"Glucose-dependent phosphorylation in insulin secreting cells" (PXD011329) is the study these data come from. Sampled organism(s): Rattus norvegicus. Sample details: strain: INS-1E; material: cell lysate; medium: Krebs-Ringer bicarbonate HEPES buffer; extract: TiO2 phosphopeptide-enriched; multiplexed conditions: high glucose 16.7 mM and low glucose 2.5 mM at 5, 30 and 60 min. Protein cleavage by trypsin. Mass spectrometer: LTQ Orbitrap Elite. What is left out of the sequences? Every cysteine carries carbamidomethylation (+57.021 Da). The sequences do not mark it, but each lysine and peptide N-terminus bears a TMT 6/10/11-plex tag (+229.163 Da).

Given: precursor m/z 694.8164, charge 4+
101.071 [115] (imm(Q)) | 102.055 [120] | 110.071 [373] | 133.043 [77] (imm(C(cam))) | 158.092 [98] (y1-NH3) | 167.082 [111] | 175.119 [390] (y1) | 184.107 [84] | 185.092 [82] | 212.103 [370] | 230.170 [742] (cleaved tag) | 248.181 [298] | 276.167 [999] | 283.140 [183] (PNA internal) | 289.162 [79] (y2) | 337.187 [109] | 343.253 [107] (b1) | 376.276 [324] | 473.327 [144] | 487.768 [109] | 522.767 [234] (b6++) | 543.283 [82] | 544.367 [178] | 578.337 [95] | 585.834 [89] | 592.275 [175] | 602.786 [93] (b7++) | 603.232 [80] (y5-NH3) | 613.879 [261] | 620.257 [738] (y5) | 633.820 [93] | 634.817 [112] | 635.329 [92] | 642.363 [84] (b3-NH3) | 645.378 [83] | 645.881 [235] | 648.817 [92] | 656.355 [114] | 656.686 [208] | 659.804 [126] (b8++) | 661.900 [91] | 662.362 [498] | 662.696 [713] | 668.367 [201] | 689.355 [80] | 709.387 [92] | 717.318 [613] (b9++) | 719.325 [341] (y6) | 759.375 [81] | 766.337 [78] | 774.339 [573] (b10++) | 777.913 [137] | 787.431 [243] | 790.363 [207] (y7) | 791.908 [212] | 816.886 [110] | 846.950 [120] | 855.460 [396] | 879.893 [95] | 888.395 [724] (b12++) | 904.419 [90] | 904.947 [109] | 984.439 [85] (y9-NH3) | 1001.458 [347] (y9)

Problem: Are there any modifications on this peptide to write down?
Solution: The answer is no.

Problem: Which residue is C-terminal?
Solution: Arginine, R.

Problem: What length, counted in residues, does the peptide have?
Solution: A total of 21 residues.

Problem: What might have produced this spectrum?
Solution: LCRPCQCNDNIDPNAVGNCNR [secure, 99%]

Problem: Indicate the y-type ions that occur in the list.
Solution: y1, y2, y5, y6, y7 and y9.

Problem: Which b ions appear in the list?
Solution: b1, b6, b7, b8, b9, b10 and b12.